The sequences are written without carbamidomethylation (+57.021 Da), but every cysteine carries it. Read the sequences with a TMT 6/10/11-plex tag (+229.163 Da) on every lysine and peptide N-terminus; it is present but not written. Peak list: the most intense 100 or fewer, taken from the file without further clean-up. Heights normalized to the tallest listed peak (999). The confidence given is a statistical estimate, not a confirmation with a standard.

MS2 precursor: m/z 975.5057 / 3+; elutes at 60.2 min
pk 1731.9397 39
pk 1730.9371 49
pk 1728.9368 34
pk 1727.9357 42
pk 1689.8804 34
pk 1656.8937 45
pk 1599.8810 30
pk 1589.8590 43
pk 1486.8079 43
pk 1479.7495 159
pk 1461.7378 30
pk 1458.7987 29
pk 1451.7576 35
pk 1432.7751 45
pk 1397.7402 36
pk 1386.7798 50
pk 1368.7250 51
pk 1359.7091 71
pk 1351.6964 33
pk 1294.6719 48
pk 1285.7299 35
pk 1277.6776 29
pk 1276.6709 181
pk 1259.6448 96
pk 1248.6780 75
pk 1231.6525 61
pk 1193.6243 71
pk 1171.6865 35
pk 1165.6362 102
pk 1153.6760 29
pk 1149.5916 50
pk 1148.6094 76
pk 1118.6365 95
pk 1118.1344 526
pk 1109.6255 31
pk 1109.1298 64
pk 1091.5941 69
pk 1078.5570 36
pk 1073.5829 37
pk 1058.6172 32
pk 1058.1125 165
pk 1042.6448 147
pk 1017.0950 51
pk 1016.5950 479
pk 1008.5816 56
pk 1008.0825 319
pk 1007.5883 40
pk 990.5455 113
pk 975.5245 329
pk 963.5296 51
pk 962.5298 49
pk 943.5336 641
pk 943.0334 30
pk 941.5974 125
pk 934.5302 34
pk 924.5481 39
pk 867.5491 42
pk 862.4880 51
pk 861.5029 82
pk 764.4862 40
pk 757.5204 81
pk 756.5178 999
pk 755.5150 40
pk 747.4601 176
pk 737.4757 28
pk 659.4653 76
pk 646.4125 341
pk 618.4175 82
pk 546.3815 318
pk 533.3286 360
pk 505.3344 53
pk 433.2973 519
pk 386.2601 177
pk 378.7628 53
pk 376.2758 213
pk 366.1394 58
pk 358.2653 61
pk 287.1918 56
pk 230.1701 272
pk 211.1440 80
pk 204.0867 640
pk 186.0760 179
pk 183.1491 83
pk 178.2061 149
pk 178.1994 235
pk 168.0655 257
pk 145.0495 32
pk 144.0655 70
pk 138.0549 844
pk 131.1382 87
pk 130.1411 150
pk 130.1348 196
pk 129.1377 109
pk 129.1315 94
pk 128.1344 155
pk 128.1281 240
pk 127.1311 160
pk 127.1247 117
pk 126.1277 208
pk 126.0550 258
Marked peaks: {"376.2758": "y1 +K", "433.2973": "y2 +G", "546.3815": "y3 +I", "659.4653": "y4 +L", "756.5178": "y5 +P", "378.7628": "y5^2", "941.5974": "y7 +GQ", "1042.6448": "y8 +T", "1171.6865": "y9 +E", "1285.7299": "y10 +N", "1386.7798": "y11 +T", "287.1918": "b1 +G", "386.2601": "b2 +V", "533.3286": "b3 +F", "646.4125": "b4 +I", "747.4601": "b5 +T", "861.5029": "b6 +N", "990.5455": "b7 +E", "1091.5941": "b8 +T", "1148.6094": "b9 +G", "1276.6709": "b10 +Q", "1486.8079": "b12 +PL", "1599.8810": "b13 +I", "867.5491": "y6-NH3", "1153.6760": "y9-H2O", "1073.5829": "b8-H2O", "1259.6448": "b10-NH3", "358.2653": "a2", "505.3344": "a3", "618.4175": "a4", "1248.6780": "a10", "138.0549": "HexNAc fragment oxonium", "144.0655": "HexNAc fragment oxonium", "168.0655": "HexNAc-2H2O oxonium", "186.0760": "HexNAc-H2O oxonium", "204.0867": "HexNAc oxonium", "366.1394": "HexHexNAc oxonium", "1016.5950": "Y0^2", "1118.1344": "Y1^2", "183.1491": "internal PL-CO", "211.1440": "internal PL", "230.1701": "tag ion", "126.1277": "tag reporter", "127.1247": "tag reporter", "127.1311": "tag reporter", "128.1281": "tag reporter", "128.1344": "tag reporter", "129.1315": "tag reporter", "129.1377": "tag reporter", "130.1348": "tag reporter", "130.1411": "tag reporter", "131.1382": "tag reporter", "757.5204": "y5 isotope", "1017.0950": "Y0^2 isotope", "1118.6365": "Y1^2 isotope", "1277.6776": "b10 isotope"}
Proposed peptide: GVFITN[Glycan:HexNAc2Hex3]ETGQPLIGK (confidence 0.90)
PTMs: an N-glycan of composition HexNAc2Hex3 on N6
Chemical formula: C121[13C]8H212N22[15N]2O51
Matched intensity: 72%
Backbone bonds with an ion: 14 of 14
From protein: Lysosomal alpha-glucosidase (Gaa, P70699)
Species: Mus musculus
Observed mass: 2923.495 Da
Order not shown by the fragments: none

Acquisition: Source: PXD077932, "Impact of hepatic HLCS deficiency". Organism of origin: Mus musculus. The digestion used trypsin. The measurements used Orbitrap Fusion Lumos as the mass spectrometer and HCD for fragmentation.